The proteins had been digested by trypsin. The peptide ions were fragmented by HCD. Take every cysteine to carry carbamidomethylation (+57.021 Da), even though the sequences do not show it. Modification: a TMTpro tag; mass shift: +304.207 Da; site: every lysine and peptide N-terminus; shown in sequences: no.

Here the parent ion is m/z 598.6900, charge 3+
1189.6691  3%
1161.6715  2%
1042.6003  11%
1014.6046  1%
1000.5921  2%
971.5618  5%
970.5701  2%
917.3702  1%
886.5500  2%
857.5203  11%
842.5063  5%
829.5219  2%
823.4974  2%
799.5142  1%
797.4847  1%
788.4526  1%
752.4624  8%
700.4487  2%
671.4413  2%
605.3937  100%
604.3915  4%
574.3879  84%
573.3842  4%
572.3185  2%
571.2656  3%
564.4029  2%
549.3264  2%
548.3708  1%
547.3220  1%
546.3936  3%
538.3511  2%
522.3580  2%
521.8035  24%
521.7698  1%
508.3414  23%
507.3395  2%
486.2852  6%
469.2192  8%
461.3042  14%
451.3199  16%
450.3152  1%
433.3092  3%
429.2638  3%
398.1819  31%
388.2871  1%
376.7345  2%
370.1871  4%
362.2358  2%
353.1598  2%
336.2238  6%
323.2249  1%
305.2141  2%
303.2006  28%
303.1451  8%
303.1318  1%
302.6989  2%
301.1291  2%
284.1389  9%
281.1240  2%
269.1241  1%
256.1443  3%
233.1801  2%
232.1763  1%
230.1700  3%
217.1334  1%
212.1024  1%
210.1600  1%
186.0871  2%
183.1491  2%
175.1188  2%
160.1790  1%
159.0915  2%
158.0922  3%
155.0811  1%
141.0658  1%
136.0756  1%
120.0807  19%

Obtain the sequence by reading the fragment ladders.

Precursor m/z 598.6900 at 3+ works out to 1793.048 Da neutral mass.

Starting from water plus a proton (19.018), the y series reads from the C-terminus:
y1 451.3199: +432.3021 = K(+304.21)
y2 508.3414: +57.0215 = G
y3 605.3937: +97.0523 = P
y4 752.4624: +147.0687 = F
y5 823.4974: +71.0350 = A
Step from the final y ion to the whole peptide (MH+): 970.56 = a gap (residues unknown)

For the b series, read from the N-terminus and start from a proton (1.007):
b1 362.2358: +361.2285 = G with the terminal +304.21
b2 461.3042: +99.0684 = V
b3 574.3879: +113.0837 = L/I
b4 671.4413: +97.0534 = P
b5 857.5203: +186.0790 = W
b6 971.5618: +114.0415 = N
b7 1042.6003: +71.0385 = A
b8 1189.6691: +147.0688 = F
Spacing between the final b ion and MH+ minus water: 586.38 = a gap (residues unknown)

GVLPWNAFPGK matches; calculated mass 1793.049 Da. Note that the steps do not separate L from I.

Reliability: 0.99
Fragment annotation:
  451.3199 y1 +K
  508.3414 y2 +G
  605.3937 y3 +P
  303.2006 y3++
  752.4624 y4 +F
  376.7345 y4++
  823.4974 y5 +A
  362.2358 b1 +G
  461.3042 b2 +V
  574.3879 b3 +L
  671.4413 b4 +P
  857.5203 b5 +W
  971.5618 b6 +N
  1042.6003 b7 +A
  1189.6691 b8 +F
  433.3092 a2
  546.3936 a3
  829.5219 a5
  1014.6046 a7
  1161.6715 a8
  155.0811 PG internal
  158.0922 NA-CO internal
  186.0871 NA internal
  256.1443 PW-CO internal
  284.1389 PW internal
  301.1291 WN internal
  398.1819 PWN internal
  469.2192 PWNA internal
  120.0807 immonium F
  159.0915 immonium W
  305.2141 cleaved tag